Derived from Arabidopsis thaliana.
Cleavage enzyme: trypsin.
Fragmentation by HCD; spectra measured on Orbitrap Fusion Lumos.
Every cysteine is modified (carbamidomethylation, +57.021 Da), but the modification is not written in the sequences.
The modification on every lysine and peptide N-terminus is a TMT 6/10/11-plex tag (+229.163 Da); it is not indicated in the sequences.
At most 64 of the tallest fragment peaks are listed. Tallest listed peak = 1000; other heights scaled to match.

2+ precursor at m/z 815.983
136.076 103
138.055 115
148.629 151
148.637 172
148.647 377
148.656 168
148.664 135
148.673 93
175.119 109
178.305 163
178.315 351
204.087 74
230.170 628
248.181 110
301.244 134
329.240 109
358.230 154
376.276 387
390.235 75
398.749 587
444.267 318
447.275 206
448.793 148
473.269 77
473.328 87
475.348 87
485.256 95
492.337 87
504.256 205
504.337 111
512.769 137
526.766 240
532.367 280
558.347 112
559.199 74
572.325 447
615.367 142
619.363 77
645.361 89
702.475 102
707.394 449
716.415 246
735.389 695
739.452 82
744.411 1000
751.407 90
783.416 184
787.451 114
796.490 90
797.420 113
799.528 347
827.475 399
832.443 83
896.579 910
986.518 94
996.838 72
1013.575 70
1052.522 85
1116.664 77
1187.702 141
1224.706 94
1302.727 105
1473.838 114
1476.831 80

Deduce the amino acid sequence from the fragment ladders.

For precursor m/z 815.983 and charge 2+: neutral mass 1629.951 Da.

y fragments, read from the C-terminus, starting with one water and one proton (19.018):
y1 376.276: +357.258 = K(+229.16)
y2 475.348: +99.072 = V
y3 532.367: +57.019 = G
y5 702.475: +170.108 = perhaps A + V, or G + L/I (order unknown)
y6 799.528: +97.053 = P
y7 896.579: +97.051 = P
y9 1116.664: +220.085 = perhaps G + Y (order unknown)
y10 1187.702: +71.038 = A
y11 1302.727: +115.025 = D
The gap from the last y ion to the whole peptide (MH+) is 328.23, which corresponds to V with the terminal +229.16

From a start of one proton (1.007), the b ions read from the N-terminal end:
b1 329.240: +328.233 = V with the terminal +229.16
b2 444.267: +115.027 = D
b ion 572.325: +128.058 = perhaps Q, or A + G (order unknown)
b ion 735.389: +163.064 = Y
b ion 832.443: +97.054 = P
b ion 986.518: +154.075 = perhaps G + P (order unknown)

The complement of y 1116.664 lies 57.02 from b 572.325: G
The complement of y 702.475 lies 57.03 from b 986.518: G
The complement of y 532.367 lies 113.08 from b 986.518: L/I

The peptide comes out as VDAGYPPGIGVK, calculated mass 1629.950 Da. The ladders do not distinguish L from I.

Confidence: confident, 99%
Explained peaks: 136.08 (imm(Y)), 230.17 (whole tag), 301.24 (a1), 329.24 (b1), 376.28 (y1), 444.27 (b2), 448.79 (y7(2+)), 475.35 (y2), 532.37 (y3), 572.33 (b4), 702.48 (y5), 707.39 (a5), 735.39 (b5), 799.53 (y6), 832.44 (b6), 896.58 (y7), 986.52 (b8), 1116.66 (y9), 1187.70 (y10), 1302.73 (y11)